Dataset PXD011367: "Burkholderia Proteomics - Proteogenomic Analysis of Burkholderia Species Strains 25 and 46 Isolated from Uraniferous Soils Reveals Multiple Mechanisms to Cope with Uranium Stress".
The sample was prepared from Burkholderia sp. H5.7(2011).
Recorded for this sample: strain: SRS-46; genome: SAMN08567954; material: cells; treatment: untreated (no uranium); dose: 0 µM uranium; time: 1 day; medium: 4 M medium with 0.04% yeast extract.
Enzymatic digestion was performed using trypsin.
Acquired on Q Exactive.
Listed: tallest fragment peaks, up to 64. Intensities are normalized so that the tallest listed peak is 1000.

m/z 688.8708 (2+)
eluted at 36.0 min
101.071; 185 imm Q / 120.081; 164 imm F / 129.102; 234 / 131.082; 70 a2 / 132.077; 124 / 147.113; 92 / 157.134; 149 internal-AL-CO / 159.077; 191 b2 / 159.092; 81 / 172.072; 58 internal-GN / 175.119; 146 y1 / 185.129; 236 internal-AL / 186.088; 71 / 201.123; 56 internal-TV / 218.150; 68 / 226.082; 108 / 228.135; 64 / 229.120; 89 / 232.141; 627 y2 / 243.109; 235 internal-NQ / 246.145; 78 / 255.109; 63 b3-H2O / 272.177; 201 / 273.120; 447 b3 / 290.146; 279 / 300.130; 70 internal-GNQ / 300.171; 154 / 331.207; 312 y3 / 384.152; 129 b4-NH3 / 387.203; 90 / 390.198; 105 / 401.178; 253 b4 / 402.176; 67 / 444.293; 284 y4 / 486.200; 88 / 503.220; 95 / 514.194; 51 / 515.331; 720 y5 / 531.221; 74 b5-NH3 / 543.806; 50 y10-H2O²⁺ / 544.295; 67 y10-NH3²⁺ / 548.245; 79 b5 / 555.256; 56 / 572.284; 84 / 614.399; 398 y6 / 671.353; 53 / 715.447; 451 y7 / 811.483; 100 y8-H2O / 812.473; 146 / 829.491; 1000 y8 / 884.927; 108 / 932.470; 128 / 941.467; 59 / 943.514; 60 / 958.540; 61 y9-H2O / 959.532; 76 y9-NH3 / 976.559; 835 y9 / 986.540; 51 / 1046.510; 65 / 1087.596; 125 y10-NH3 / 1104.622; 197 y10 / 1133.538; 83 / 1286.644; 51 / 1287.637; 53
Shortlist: {"TGNQFNTVALVGR": 0.99}
Modified residues: none
Calculated monoisotopic mass: 1375.7208 Da
Share of listed intensity explained: 72%
Backbone bonds with an ion: 11 of 12
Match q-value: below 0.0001
Observed mass: 1375.727 Da
Order not fixed by the main ion series: T1-G2